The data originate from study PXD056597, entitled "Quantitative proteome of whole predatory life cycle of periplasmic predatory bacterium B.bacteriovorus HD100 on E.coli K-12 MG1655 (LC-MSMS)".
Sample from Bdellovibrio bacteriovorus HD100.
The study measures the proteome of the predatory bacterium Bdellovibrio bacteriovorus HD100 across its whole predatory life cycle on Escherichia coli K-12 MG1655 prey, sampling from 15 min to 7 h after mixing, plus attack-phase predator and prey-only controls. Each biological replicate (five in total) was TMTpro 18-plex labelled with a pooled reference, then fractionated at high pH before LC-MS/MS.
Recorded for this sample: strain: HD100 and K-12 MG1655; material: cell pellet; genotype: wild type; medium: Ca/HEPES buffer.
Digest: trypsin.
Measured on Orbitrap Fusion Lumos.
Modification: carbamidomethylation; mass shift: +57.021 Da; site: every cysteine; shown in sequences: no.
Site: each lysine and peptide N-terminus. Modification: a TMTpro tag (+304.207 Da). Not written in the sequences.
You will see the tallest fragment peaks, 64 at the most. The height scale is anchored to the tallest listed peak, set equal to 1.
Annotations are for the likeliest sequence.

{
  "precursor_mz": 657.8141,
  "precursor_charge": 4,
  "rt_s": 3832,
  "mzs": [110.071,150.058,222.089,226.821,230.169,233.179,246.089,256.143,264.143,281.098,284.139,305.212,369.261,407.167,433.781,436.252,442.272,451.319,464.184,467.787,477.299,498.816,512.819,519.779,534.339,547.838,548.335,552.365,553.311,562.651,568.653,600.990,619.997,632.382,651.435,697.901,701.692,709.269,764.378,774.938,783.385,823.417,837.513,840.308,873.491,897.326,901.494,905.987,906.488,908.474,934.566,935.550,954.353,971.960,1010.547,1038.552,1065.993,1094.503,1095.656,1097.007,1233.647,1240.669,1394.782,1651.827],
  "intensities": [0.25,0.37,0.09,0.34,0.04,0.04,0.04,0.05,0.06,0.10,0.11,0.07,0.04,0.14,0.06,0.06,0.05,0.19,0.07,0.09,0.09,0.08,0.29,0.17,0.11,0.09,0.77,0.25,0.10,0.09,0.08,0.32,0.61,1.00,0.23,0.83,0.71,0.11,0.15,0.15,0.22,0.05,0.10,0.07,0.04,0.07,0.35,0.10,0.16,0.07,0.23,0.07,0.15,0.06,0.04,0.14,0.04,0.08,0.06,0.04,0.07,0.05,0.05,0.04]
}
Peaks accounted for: y1 +M = 150.058; y2 +M = 281.098; b1++ +K = 369.261; b2++ +E = 433.781; b3++ +S = 477.299; b4++ +A = 512.819; b5 +A = 1095.656; b5++ = 548.335; b7++ +PA = 632.382; b8 +M = 1394.782; b8++ = 697.901; b10++ +PG = 774.938; b11+++ +H = 562.651; b12+++ +D = 600.990; b13+++ +G = 619.997; b16+++ +MGG = 701.692; b18+++ +MG = 764.378; b19+++ +G = 783.385; internal GMG = 246.089; internal PGHD = 407.167; H immonium = 110.071; intact tag = 305.212
Sequence: KESAAPAMPGHDGMGGMGGMM
Probability correct: 99%
Molecular formula: C96[13C]14H180N26[15N]4O33S5
Calculated mass: 2627.2284 Da
Matched intensity: 59%
Backbone bonds with an ion: 15 of 20
From protein: Chaperonin GroEL (groEL, Q6MRI1)
Position in protein: 526-546